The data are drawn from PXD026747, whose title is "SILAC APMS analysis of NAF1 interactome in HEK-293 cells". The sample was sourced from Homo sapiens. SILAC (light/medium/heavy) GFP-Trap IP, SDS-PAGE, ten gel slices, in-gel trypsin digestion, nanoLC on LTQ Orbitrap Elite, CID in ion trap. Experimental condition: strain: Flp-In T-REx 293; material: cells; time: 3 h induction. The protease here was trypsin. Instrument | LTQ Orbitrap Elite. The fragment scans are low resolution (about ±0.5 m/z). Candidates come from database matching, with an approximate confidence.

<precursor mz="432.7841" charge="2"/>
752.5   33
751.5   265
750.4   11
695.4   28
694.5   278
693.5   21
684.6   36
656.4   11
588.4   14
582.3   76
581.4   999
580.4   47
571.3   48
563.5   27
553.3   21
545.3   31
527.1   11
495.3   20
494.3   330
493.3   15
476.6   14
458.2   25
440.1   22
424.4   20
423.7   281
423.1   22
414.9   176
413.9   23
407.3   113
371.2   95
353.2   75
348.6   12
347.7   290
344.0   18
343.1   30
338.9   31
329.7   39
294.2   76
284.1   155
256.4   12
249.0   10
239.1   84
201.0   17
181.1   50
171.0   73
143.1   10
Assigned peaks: 181.1 is y1 +R[+6.0201]; 294.2 is y2 +I; 407.3 is y3 +L; 494.3 is y4 +S; 581.4 is y5 +S; 694.5 is y6 +I; 347.7 is y6^2; 751.5 is y7 +G; 171.0 is b2 +LG; 284.1 is b3 +I; 371.2 is b4 +S; 458.2 is b5 +S; 571.3 is b6 +L; 353.2 is b4-18; 440.1 is b5-18; 553.3 is b6-18; 239.1 is y4-18^2 or y4-17^2; 423.7 is parent-18^2; 495.3 is y4 M+1; 582.3 is y5 M+1; 695.4 is y6 M+1; 752.5 is y7 M+1
Sequences that fit:
1) LGISSLIR[+6.0201] [0.99]
Modifications: a heavy SILAC label on R8; Chemical formula: C32[13C]6H71N11O11; Theoretical neutral mass: 863.5536 Da; Matched intensity: 84%; Backbone bonds with an ion: 7 of 7; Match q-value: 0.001; Species: Homo sapiens; Neutral mass: 863.554 Da; Order taken from the database: none